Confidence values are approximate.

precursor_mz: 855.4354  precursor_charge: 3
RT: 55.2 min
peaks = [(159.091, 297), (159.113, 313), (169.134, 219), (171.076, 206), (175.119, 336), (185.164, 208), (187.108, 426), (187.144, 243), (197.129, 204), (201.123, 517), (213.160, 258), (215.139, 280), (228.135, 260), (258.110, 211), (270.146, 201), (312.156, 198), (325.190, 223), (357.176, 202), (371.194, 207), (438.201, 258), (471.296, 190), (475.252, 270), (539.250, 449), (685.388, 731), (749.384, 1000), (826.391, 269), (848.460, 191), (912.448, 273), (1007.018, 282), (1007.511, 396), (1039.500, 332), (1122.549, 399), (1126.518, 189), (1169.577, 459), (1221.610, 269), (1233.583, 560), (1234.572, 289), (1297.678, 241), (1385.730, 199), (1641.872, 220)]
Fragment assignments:
* 438.201 = y4
* 539.250 = y5 +T
* 749.384 = y7 +PL
* 912.448 = y8 +Y
* 1233.583 = y11 +GTY
* 187.108 = b2 +VS
* 475.252 = y5-CH4SO
* 685.388 = y7-CH4SO
* 1169.577 = y11-CH4SO
* 1297.678 = y12-CH4SO
* 357.176 = b4-H2O
* 159.113 = a2
Likeliest peptide: VSSTLSSLEGELKGTYYPLTGM(ox)SK
ID confidence: good
Other candidates: none close
Formula: C112H182N26O40S; Calculated monoisotopic mass: 2563.2727 Da; Intensity explained: 42%; Bonds covered: 6 of 23; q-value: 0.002; Precursor neutral mass: 2563.284 Da; Stretches of unproven order: V1-S2, S3-K13, G14-Y16, P18-L19, G21-K24

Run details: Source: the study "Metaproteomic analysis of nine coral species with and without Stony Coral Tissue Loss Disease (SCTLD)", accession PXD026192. The proteins underwent trypsin digestion. For these measurements the instrument was Orbitrap Fusion Lumos.